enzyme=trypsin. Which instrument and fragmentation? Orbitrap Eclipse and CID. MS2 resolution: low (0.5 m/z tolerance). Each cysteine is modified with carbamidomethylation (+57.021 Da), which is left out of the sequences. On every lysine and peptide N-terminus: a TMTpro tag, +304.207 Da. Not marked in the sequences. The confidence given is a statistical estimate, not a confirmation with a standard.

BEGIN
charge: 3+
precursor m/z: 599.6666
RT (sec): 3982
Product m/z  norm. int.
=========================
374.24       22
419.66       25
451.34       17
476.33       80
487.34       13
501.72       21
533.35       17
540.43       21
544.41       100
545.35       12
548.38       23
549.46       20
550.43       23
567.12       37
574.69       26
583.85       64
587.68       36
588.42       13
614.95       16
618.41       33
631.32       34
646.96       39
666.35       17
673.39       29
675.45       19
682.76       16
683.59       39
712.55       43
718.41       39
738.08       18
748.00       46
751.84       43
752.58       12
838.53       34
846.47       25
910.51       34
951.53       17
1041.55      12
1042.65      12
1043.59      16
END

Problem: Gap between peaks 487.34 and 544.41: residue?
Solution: Between the peaks lies a gap of 57.07, matching glycine (G), for which the residue mass is 57.02.

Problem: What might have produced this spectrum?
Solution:
  IQEYLQSSGLAQR	firm

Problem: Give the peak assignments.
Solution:
374.24  y3
487.34  y4
540.43  b6++
544.41  y5
545.35  y5 13C
583.85  b7++
618.41  b8-H2O++
631.32  y6
646.96  b9-H2O++
675.45  b3
712.55  b10++
718.41  y7
748.00  b11++
838.53  b4
846.47  y8
951.53  b5

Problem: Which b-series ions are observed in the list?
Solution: b3, b4, b5, b6, b7, b10 and b11.

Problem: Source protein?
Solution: Huntingtin (HTT, P42858), residues 2039 to 2051.